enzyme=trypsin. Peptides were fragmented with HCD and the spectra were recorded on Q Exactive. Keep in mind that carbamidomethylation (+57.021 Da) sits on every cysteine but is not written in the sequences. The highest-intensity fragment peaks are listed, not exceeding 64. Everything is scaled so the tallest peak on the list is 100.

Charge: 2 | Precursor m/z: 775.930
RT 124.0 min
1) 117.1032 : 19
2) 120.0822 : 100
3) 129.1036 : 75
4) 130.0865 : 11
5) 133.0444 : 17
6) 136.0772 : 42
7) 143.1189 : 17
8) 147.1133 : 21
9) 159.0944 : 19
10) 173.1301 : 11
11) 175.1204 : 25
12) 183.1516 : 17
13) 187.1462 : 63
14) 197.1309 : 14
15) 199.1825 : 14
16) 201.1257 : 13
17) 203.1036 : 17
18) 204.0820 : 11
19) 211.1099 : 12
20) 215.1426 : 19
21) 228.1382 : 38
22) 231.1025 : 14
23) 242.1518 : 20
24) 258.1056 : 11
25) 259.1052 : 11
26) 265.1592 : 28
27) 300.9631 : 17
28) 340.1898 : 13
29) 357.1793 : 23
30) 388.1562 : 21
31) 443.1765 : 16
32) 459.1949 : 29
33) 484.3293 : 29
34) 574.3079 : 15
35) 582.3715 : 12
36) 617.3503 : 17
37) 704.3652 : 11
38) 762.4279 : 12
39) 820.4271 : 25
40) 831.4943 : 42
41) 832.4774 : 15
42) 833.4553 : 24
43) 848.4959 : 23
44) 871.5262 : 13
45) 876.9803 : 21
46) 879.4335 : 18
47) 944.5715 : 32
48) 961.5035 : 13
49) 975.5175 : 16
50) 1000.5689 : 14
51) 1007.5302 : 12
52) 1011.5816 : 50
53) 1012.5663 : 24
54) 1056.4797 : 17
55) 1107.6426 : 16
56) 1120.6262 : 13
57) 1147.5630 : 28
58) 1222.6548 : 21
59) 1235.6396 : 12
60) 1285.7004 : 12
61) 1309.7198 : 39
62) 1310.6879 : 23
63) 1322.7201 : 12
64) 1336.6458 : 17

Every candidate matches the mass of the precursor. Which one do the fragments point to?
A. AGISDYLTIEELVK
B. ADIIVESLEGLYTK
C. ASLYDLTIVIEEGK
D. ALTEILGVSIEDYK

A, peptide AGISDYLTIEELVK.

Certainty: 0.99
Ion assignments: 147.1133 (y1) | 617.3503 (y5) | 831.4943 (y7) | 944.5715 (y8) | 1107.6426 (y9) | 1222.6548 (y10) | 1309.7198 (y11) | 242.1518 (b3) | 129.1036 (y1-H2O) | 130.0865 (y1-NH3) | 136.0772 (Imm-Y)